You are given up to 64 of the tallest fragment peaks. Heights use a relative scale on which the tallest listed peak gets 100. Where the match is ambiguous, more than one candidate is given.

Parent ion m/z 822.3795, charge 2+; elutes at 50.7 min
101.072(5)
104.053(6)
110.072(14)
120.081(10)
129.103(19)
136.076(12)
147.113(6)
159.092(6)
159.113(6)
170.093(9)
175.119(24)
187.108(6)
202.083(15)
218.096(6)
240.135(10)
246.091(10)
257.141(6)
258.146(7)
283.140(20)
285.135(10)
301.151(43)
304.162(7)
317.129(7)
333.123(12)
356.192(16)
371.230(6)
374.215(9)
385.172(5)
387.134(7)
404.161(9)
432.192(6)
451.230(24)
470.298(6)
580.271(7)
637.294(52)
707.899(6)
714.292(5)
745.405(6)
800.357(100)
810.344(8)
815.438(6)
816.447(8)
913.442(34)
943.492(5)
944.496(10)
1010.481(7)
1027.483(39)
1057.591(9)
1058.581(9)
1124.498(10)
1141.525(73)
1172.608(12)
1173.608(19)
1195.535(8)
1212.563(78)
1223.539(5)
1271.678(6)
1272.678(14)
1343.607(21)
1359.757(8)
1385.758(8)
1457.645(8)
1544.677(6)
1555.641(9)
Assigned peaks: 104.053 [Imm-M]; 120.081 [Imm-F]; 136.076 [Imm-Y]; 159.113 [a2+]; 175.119 [y1+]; 187.108 [b2+]; 202.083 [SN internal]; 218.096 [NM-CO internal]; 246.091 [NM internal]; 283.140 [b3-H2O+]; 301.151 [b3+]; 304.162 [y2+]; 317.129 [NMA internal]; 333.123 [SNM internal]; 404.161 [SNMA internal]; 432.192 [b4+]; 451.230 [y3+]; 580.271 [y4+]; 637.294 [y5+]; 714.292 [b7-NH3+]; 800.357 [y6+]; 913.442 [y7+]; 1027.483 [y8+]; 1124.498 [y9-NH3+]; 1141.525 [y9+]; 1195.535 [y10-NH3+]; 1212.563 [y10+]; 1343.607 [y11+]; 1457.645 [y12+]; 1544.677 [y13+]
Peptide call: VSNMANNIYGEFER [very strong, 99%]
Modifications: none | Monoisotopic mass: 1642.7410 Da | Mass error: +2.1 ppm | Bonds covered: 13 of 13 | Protein: C-Jun-amino-terminal kinase-interacting protein 4-like (LOC116296064, A0A6P8I4P9) | Position in protein: 30-43 | Stretches of unproven order: none

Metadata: Origin (species): Actinia fragacea. Sample conditions: extract: SDT buffer protein extract, trypsin digest. Peptides were generated by digestion with trypsin. MS/MS on Q Exactive HF, fragmentation by HCD.